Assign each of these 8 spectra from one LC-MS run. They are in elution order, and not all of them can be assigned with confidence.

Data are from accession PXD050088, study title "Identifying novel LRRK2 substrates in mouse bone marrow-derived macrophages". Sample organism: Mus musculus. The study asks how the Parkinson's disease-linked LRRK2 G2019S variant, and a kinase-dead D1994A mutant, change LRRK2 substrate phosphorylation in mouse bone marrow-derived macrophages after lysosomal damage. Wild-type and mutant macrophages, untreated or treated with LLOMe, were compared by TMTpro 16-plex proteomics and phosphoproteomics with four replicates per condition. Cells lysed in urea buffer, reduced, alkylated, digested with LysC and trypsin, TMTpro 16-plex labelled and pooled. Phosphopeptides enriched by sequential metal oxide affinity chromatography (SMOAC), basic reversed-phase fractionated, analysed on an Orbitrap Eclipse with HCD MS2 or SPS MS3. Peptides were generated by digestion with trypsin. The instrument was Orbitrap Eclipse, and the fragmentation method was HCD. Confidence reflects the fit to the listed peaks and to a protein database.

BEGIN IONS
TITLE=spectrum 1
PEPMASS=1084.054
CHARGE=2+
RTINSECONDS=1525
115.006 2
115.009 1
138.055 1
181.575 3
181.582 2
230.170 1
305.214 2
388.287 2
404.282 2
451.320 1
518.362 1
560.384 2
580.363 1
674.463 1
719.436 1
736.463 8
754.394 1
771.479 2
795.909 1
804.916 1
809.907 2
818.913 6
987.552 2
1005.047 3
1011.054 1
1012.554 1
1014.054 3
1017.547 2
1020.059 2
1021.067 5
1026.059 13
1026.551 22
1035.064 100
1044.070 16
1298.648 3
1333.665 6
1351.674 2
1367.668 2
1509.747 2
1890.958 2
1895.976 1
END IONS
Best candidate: [+304.2071]-VRAAS[+79.9663]SESSGDREK[+304.2071]
Assignment confidence: 0.95
Protein's organism: Mus musculus
Labelled peaks: [(305.214, "tag ion"), (404.282, "b1"), (451.320, "y1"), (560.384, "b2"), (580.363, "y2"), (719.436, "y3-NH3"), (736.463, "y3"), (771.479, "b5-H3PO4"), (809.907, "b13-H3PO4^2"), (987.552, "b7-H3PO4"), (1035.064, "parent-H3PO4^2"), (1298.648, "y9"), (1333.665, "b11-H3PO4"), (1367.668, "y10-H3PO4"), (1509.747, "y12-H3PO4")]

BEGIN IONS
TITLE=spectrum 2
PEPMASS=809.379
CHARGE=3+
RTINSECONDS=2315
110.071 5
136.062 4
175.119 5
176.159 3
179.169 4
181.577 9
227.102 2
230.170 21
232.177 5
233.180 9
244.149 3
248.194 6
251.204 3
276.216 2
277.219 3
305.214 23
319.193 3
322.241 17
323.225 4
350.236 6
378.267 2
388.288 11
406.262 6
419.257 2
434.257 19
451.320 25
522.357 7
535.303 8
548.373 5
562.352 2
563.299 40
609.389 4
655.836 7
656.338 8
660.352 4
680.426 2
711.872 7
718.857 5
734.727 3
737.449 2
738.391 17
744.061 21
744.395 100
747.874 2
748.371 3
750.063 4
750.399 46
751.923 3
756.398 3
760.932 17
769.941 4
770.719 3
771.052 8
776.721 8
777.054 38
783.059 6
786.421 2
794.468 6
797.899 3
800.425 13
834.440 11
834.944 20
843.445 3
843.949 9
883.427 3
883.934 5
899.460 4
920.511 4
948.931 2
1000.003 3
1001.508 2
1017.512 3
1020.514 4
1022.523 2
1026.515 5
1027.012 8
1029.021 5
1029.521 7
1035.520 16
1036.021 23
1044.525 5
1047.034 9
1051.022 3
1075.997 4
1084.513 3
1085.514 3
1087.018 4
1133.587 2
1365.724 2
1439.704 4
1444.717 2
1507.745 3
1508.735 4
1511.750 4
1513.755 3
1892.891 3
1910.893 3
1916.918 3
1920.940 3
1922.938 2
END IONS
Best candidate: [+304.2071]-EEPPPSRSGS[+79.9663]GS[+79.9663]GGASAK[+304.2071]
Assignment confidence: 0.35
Not ruled out: [+304.2071]-EEPPPS[+79.9663]RSGSGS[+79.9663]GGASAK[+304.2071] (0.30); [+304.2071]-EEPPPSRS[+79.9663]GSGS[+79.9663]GGASAK[+304.2071] (0.25)
Protein's organism: Mus musculus
Labelled peaks under the best match: [(305.214, "tag ion"), (406.262, "a1"), (434.257, "b1"), (451.320, "y1"), (522.357, "y2"), (535.303, "a2"), (563.299, "b2"), (609.389, "y3"), (655.836, "b10-H3PO4^2"), (656.338, "b10-H3PO4^2 13C"), (660.352, "b3"), (680.426, "y4"), (737.449, "y5"), (776.721, "parent-H3PO4^3"), (794.468, "y6"), (883.427, "y16-H3PO4^2"), (883.934, "y16-H3PO4^2 13C"), (920.511, "y8-H3PO4")]

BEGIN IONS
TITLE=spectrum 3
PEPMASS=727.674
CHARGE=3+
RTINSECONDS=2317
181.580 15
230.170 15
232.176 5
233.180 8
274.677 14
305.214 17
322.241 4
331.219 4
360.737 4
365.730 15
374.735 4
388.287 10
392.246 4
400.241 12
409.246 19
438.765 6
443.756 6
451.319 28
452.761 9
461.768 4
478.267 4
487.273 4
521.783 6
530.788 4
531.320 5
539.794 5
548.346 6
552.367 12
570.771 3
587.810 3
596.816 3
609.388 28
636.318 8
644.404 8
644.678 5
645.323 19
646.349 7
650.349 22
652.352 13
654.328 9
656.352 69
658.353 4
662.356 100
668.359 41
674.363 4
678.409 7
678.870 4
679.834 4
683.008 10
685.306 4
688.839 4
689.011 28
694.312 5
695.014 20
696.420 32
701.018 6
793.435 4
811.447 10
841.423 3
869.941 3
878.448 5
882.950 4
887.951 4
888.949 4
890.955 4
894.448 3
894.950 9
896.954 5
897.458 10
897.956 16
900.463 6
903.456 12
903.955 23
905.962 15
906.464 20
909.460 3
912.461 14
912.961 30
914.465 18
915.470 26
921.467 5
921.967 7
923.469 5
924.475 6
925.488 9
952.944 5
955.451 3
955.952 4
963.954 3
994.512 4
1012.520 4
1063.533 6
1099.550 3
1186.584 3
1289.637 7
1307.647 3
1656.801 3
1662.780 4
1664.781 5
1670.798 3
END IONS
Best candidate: [+304.2071]-SRLS[+79.9663]SSS[+79.9663]SNDSGTK[+304.2071]
Assignment confidence: 0.40
Not ruled out: [+304.2071]-SRLSS[+79.9663]SS[+79.9663]SNDSGTK[+304.2071] (0.20); [+304.2071]-SRLS[+79.9663]SSSS[+79.9663]NDSGTK[+304.2071] (0.15); [+304.2071]-SRLS[+79.9663]SS[+79.9663]SSNDSGTK[+304.2071] (0.10)
Labelled peaks under the best match: [(274.677, "b2^2"), (305.214, "tag ion"), (331.219, "b3^2"), (365.730, "b4-H3PO4^2"), (392.246, "b1"), (409.246, "b5-H3PO4^2"), (451.319, "y1"), (452.761, "b6-H3PO4^2"), (531.320, "b2-NH3"), (548.346, "b2"), (552.367, "y2"), (609.388, "y3"), (644.404, "b3-NH3"), (678.409, "y4-H2O"), (694.312, "b10-H3PO4^2"), (695.014, "parent-H3PO4^3"), (696.420, "y4"), (793.435, "y5-H2O"), (811.447, "y5"), (897.458, "b5-H2O"), (925.488, "y6"), (994.512, "y7-H2O"), (1012.520, "y7")]

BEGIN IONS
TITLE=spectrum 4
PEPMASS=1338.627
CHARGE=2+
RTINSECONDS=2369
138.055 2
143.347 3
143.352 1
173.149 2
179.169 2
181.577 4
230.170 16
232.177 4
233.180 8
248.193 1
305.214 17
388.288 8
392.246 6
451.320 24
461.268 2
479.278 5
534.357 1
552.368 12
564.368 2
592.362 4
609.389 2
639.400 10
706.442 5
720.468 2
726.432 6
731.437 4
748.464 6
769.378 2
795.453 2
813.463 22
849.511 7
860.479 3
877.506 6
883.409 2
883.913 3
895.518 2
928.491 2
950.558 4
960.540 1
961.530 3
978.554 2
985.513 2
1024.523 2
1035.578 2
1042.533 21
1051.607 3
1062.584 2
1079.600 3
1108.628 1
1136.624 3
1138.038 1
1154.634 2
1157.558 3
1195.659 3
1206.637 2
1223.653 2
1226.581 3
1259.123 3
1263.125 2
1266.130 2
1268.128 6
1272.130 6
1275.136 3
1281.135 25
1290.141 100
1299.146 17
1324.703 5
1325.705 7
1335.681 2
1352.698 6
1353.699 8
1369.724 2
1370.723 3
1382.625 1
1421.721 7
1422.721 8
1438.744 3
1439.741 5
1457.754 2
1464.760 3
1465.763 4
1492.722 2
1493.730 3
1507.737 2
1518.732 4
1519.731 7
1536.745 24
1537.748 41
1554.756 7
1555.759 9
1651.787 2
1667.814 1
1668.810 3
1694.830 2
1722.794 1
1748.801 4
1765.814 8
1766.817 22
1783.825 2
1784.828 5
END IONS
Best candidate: [+304.2071]-SSLRETTGSES[+79.9663]DGGDSSSTK[+304.2071]
Assignment confidence: 0.99
Labelled peaks: [(305.214, "tag ion"), (392.246, "b1"), (451.320, "y1"), (461.268, "b2-H2O"), (479.278, "b2"), (534.357, "y2-H2O"), (552.368, "y2"), (564.368, "a3"), (592.362, "b3"), (639.400, "y3"), (720.468, "a4"), (726.432, "y4"), (731.437, "b4-NH3"), (748.464, "b4"), (795.453, "y5-H2O"), (813.463, "y5"), (849.511, "a5"), (860.479, "b5-NH3"), (877.506, "b5"), (883.409, "b15-H3PO4^2"), (883.913, "b15-H3PO4^2 13C"), (928.491, "y6"), (950.558, "a6"), (960.540, "b6-H2O"), (961.530, "b6-NH3"), (978.554, "b6"), (985.513, "y7"), (1024.523, "y8-H2O"), (1042.533, "y8"), (1051.607, "a7"), (1062.584, "b7-NH3"), (1079.600, "b7"), (1108.628, "a8"), (1136.624, "b8"), (1157.558, "y9"), (1195.659, "a9"), (1206.637, "b9-NH3"), (1223.653, "b9"), (1226.581, "y10-H3PO4"), (1324.703, "a10"), (1325.705, "a10 13C"), (1335.681, "b10-NH3"), (1352.698, "b10"), (1353.699, "b10 13C"), (1421.721, "b11-H3PO4"), (1422.721, "b11-H3PO4 13C"), (1536.745, "b12-H3PO4"), (1537.748, "b12-H3PO4 13C"), (1765.814, "b15-H3PO4")]

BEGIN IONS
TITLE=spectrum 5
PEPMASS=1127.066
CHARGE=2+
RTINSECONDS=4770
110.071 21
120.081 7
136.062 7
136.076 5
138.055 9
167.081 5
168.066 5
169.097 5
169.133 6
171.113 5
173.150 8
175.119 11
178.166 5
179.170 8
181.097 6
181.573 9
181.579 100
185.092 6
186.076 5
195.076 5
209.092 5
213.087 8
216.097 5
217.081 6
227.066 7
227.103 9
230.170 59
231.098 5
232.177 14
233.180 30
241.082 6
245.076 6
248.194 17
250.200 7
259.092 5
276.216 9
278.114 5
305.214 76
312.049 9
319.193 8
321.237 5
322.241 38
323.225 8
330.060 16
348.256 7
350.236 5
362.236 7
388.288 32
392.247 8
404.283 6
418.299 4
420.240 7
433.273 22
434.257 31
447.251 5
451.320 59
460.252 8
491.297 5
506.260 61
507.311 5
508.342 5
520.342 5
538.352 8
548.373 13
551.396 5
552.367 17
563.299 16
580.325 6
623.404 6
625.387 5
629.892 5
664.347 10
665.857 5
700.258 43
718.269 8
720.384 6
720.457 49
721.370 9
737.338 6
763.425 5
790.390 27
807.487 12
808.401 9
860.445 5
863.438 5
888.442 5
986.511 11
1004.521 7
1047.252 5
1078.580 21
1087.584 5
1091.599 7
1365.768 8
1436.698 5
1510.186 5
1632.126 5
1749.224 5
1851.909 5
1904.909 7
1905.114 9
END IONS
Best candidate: [+304.2071]-EETGSPVFS[+79.9663]QSPATK[+304.2071]
Assignment confidence: 0.65
Not ruled out: [+304.2071]-EETGS[+79.9663]PVFSQSPATK[+304.2071] (0.25); [+304.2071]-EETGSPVFSQS[+79.9663]PATK[+304.2071] (0.05)
Protein's organism: Mus musculus
Labelled peaks under the best match: [(120.081, "immonium F"), (305.214, "tag ion"), (434.257, "b1"), (451.320, "y1"), (552.367, "y2"), (563.299, "b2"), (623.404, "y3"), (664.347, "b3"), (720.457, "y4"), (721.370, "b4"), (790.390, "b5-H2O"), (807.487, "y5"), (808.401, "b5"), (986.511, "b7-H2O"), (1004.521, "b7")]

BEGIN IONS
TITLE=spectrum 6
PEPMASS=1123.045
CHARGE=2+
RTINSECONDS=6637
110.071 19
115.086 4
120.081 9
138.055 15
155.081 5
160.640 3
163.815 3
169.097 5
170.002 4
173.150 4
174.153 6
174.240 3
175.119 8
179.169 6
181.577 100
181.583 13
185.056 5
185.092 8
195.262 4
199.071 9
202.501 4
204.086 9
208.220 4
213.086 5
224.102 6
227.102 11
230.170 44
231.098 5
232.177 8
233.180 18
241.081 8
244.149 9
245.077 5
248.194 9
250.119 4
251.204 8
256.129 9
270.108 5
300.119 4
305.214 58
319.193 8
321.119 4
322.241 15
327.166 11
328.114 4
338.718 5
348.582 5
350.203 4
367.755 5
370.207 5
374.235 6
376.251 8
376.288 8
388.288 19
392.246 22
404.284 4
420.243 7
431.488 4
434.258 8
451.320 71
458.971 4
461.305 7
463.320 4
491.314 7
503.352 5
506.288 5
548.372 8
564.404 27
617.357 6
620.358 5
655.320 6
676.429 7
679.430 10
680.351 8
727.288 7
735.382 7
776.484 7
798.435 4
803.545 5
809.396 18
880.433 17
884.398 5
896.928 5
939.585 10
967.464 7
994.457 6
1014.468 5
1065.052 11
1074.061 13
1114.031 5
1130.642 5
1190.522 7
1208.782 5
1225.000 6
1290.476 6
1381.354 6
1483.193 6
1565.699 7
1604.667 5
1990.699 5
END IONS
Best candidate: [+304.2071]-SNSSEASS[+79.9663]GDFLDLK[+304.2071]
Assignment confidence: 0.95
Protein's organism: Mus musculus
Labelled peaks: [(120.081, "immonium F"), (305.214, "tag ion"), (392.246, "b1"), (451.320, "y1"), (506.288, "b2"), (564.404, "y2"), (679.430, "y3"), (680.351, "b4"), (809.396, "b5"), (880.433, "b6"), (939.585, "y5"), (967.464, "b7"), (1074.061, "parent-H3PO4^2"), (1114.031, "parent-H2O^2")]

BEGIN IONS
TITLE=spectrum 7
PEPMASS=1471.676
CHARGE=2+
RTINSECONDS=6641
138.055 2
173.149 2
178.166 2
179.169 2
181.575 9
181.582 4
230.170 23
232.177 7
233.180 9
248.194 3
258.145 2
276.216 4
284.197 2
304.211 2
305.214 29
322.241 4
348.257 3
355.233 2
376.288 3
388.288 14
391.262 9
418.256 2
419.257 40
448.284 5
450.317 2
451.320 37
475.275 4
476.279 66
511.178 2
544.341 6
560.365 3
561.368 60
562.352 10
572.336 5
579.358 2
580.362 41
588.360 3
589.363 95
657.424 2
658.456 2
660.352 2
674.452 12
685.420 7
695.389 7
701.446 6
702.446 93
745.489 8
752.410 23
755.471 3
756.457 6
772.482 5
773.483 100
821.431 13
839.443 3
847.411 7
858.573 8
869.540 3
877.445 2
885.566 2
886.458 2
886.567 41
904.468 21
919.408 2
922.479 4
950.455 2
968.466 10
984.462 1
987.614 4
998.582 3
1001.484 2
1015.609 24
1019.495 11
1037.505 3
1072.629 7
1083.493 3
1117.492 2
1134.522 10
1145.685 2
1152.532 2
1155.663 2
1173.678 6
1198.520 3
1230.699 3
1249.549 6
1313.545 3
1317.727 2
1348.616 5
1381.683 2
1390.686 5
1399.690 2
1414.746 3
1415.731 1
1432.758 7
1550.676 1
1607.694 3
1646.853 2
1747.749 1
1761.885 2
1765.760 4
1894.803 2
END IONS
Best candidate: [+304.2071]-NGILAIEGTGSDVDDDM[+15.9949]S[+79.9663]GDEK[+304.2071]
Assignment confidence: 0.99
Protein's organism: Mus musculus
Labelled peaks: [(284.197, "internal-GIL"), (305.214, "tag ion"), (355.233, "internal-GILA"), (391.262, "a1"), (419.257, "b1"), (448.284, "a2"), (451.320, "y1"), (476.279, "b2"), (561.368, "a3"), (562.352, "y2-H2O"), (572.336, "b3-NH3"), (580.362, "y2"), (589.363, "b3"), (674.452, "a4"), (685.420, "b4-NH3"), (695.389, "y3"), (702.446, "b4"), (745.489, "a5"), (752.410, "y4"), (755.471, "b5-H2O"), (756.457, "b5-NH3"), (773.483, "b5"), (821.431, "y5-H3PO4"), (858.573, "a6"), (869.540, "b6-NH3"), (886.567, "b6"), (919.408, "y5"), (968.466, "y6-H3PO4"), (987.614, "a7"), (998.582, "b7-NH3"), (1015.609, "b7"), (1072.629, "b8"), (1083.493, "y7-H3PO4"), (1145.685, "a9"), (1155.663, "b9-H2O"), (1173.678, "b9"), (1198.520, "y8-H3PO4"), (1230.699, "b10"), (1313.545, "y9-H3PO4"), (1317.727, "b11"), (1414.746, "b12-H2O"), (1415.731, "b12-NH3"), (1432.758, "b12"), (1646.853, "b14"), (1761.885, "b15")]

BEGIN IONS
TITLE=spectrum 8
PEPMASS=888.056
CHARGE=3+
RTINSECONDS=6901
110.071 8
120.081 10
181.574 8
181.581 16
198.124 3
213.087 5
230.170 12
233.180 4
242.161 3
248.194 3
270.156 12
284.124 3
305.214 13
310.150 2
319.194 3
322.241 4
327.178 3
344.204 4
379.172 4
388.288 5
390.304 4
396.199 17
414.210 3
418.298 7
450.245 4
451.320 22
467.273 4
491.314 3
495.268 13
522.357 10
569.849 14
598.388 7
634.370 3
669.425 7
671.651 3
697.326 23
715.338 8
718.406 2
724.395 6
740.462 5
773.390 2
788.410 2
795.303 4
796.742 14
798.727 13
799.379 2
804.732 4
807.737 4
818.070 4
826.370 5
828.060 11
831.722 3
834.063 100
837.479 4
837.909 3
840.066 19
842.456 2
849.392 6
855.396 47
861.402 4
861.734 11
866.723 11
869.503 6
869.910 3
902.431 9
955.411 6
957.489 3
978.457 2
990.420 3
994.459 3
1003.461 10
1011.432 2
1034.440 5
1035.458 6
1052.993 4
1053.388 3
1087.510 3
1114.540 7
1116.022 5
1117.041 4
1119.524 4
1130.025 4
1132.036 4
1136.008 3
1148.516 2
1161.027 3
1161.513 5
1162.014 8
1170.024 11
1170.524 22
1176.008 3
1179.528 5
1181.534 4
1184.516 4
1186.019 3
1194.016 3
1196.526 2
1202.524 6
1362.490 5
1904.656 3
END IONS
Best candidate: [+42.0106]-ARGS[+79.9663]VS[+79.9663]DEEMMELREAFAK[+304.2071]
Assignment confidence: 0.99
Protein's organism: Mus musculus
Labelled peaks: [(120.081, "immonium F"), (242.161, "a2"), (270.156, "b2"), (305.214, "tag ion"), (310.150, "b3-NH3"), (327.178, "b3"), (396.199, "b4-H3PO4"), (451.320, "y1"), (495.268, "b5-H3PO4"), (522.357, "y2"), (569.849, "y7^2"), (634.370, "y8^2"), (669.425, "y3"), (740.462, "y4"), (855.396, "parent-H3PO4^3"), (869.503, "y5"), (1035.458, "y14^2")]